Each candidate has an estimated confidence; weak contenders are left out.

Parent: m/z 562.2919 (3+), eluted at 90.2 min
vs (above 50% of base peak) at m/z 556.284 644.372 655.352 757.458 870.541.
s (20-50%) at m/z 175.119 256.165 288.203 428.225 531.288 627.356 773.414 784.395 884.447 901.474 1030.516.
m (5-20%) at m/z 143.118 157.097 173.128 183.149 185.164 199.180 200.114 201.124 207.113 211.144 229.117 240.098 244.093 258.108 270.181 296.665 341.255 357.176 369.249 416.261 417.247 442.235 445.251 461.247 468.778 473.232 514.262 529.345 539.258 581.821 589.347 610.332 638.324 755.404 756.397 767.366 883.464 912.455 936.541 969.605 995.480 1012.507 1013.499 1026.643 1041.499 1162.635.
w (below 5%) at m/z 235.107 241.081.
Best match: [+43.0058]-RLDQVEQELNELR [99%]
Modified residues: carbamylation on the N-terminus; Molecular formula: C69H117N23O26; Precursor mass error: -0.1 ppm; Matched intensity: 65%; From protein: Structural maintenance of chromosomes protein 3 (SMC3, Q9UQE7); Location: 839-851; Taxon: Homo sapiens; Measured neutral mass: 1683.854 Da; Stretches of unproven order: L2-D3
Fragment assignments:
y1: 175.119
y2: 288.203
y3: 417.247
y4: 531.288
y5: 644.372
y6: 773.414
y7: 901.474
y8: 1030.516
b1: 200.114
b3: 428.225
b4: 556.284
b5: 655.352
b6: 784.395
b7: 912.455
b8: 1041.499
y4-NH3: 514.262
y6-H2O: 755.404
y7-H2O: 883.464
y7-NH3: 884.447
y7-H2O++: 442.235
y8-H2O: 1012.507
b4-NH3: 539.258
b5-NH3: 638.324
b6-NH3: 767.366
a5: 627.356
a6: 756.397
a8: 1013.499
internal LD-CO: 201.124
internal LD: 229.117
internal EQ-H2O: 240.098
internal DQ: 244.093
internal EQ: 258.108
internal LDQ: 357.176

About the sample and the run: This sample is of Homo sapiens origin. Conditions of this sample: strain: NB4; material: cells; medium: RPMI-1640; method: label-free nanoLC-MS/MS, Q Exactive, Top10 HCD. Protease for the digest: trypsin. Fragmentation technique: HCD.